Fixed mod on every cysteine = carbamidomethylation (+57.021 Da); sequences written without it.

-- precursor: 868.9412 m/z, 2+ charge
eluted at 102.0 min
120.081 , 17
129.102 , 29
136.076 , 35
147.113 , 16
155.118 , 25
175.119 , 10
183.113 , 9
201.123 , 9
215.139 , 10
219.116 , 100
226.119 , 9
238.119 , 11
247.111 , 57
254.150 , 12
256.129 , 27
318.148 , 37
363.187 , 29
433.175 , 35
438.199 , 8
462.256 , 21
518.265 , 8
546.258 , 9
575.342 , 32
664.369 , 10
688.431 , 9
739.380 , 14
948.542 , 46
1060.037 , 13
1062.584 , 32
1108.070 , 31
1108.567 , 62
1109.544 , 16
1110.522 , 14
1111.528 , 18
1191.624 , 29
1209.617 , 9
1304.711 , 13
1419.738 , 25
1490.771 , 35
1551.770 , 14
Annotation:
ion	m/z
y1 +K	147.11
y3 +TD	363.19
y4 +V	462.26
y5 +L	575.34
y6 +I	688.43
y8 +PY	948.54
y9 +N	1062.58
y10 +E	1191.62
y11 +L	1304.71
y12 +D	1419.74
y13 +A	1490.77
b2 +M(ox)V	247.11
b3 +A	318.15
b4 +D	433.18
b5 +L	546.26
y1-H2O	129.10
b2-CH4SO	183.11
b3-CH4SO	254.15
a2	219.12
a5	518.27
internal VT	201.12
Imm-Y	136.08
ID: M(ox)VADLENPYILVTDK
Conf.: very high
Calculated mass: 1735.8702 Da
Error: -1.4 ppm
Explained intensity: 66%
Measured neutral mass: 1735.868 Da
Residues whose order the peaks leave open: M1-V2, P8-Y9, T13-D14

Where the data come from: Digestion: trypsin.